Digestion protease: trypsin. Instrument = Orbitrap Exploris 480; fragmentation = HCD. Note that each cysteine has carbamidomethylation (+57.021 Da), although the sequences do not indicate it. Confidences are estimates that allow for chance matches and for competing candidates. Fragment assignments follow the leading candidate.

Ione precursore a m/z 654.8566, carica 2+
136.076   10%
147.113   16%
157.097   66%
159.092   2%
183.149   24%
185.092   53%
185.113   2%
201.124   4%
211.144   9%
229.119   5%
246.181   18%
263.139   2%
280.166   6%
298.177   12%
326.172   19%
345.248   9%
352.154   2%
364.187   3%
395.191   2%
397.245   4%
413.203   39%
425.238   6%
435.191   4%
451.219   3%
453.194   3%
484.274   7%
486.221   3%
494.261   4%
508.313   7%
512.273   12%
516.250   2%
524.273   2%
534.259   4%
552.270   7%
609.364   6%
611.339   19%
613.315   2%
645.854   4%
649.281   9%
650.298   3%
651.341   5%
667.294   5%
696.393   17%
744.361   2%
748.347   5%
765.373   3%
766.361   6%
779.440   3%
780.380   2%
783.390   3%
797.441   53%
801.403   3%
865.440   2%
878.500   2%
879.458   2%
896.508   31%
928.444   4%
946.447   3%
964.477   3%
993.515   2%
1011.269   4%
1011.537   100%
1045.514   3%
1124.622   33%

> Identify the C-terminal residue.
Lysine, i.e. K.

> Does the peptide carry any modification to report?
No, none.

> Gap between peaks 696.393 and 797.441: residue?
A gap of 101.048 fits threonine (T), residue mass 101.048.

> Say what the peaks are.
147.113 -> y(1); 246.181 -> y(2); 345.248 -> y(3); 508.313 -> y(4); 609.364 -> y(5); 696.393 -> y(6); 797.441 -> y(7); 896.508 -> y(8); 1011.537 -> y(9); 1124.622 -> y(10); 611.339 -> y(11)^2; 185.092 -> b(2); 298.177 -> b(3); 413.203 -> b(4); 512.273 -> b(5); 613.315 -> b(6); 801.403 -> b(8); 878.500 -> y(8)-H2O; 993.515 -> y(9)-H2O; 280.166 -> b(3)-H2O; 395.191 -> b(4)-H2O; 494.261 -> b(5)-H2O; 783.390 -> b(8)-H2O; 946.447 -> b(9)-H2O; 1045.514 -> b(10)-H2O; 157.097 -> a(2); 484.274 -> a(5); 645.854 -> precursor-H2O^2; 183.149 -> int. PI-CO; 201.124 -> int. VT; 211.144 -> int. PI; 229.119 -> int. ID; 263.139 -> int. YV; 326.172 -> int. PID; 364.187 -> int. TYV; 425.238 -> int. PIDV; 451.219 -> int. STYV; 136.076 -> Imm-Y

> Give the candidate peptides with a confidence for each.
SPIDVTSTYVVK - 99%

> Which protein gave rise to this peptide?
Vitellogenin (RvY_01073-1, A0A1D1UL42, Ramazzottius varieornatus), residues 1640 to 1651.